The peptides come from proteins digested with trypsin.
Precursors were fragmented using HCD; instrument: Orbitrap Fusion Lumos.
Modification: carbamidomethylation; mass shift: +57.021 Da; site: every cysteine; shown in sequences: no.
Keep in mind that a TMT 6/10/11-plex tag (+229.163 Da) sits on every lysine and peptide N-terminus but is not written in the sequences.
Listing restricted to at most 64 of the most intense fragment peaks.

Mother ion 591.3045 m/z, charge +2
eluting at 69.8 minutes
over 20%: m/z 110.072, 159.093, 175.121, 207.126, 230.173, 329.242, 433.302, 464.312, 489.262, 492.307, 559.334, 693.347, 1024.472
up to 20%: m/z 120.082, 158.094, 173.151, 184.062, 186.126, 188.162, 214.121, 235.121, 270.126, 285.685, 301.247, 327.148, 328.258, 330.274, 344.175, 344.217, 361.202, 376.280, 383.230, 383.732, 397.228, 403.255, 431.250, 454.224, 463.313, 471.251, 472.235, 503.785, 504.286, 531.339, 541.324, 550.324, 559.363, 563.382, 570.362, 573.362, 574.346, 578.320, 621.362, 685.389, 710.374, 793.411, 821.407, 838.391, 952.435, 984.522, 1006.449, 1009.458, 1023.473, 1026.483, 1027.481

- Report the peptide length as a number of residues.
  Its length is 7 residues.

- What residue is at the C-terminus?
  Arginine, i.e. R.

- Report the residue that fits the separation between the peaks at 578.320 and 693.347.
  Delta = 115.027; match: aspartate (D) (residue mass 115.027).

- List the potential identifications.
    NSFDQWR: 0.99

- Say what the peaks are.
  175.121 [y1 +R]; 361.202 [y2 +W]; 489.262 [y3 +Q]; 838.391 [y6 +SFD]; 344.217 [b1 +N]; 431.250 [b2 +S]; 578.320 [b3 +F]; 693.347 [b4 +D]; 821.407 [b5 +Q]; 158.094 [y1-17]; 344.175 [y2-17]; 471.251 [y3-18]; 472.235 [y3-17]; 403.255 [a2]; 550.324 [a3]; 793.411 [a5]; 120.082 [immonium F]; 159.093 [immonium W]; 230.173 [tag ion]

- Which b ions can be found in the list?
  b1, b2, b3, b4 and b5.

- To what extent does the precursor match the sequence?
  The error is +9.8 ppm relative to the theoretical m/z of 591.2987.

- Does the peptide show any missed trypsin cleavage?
  Count: 0.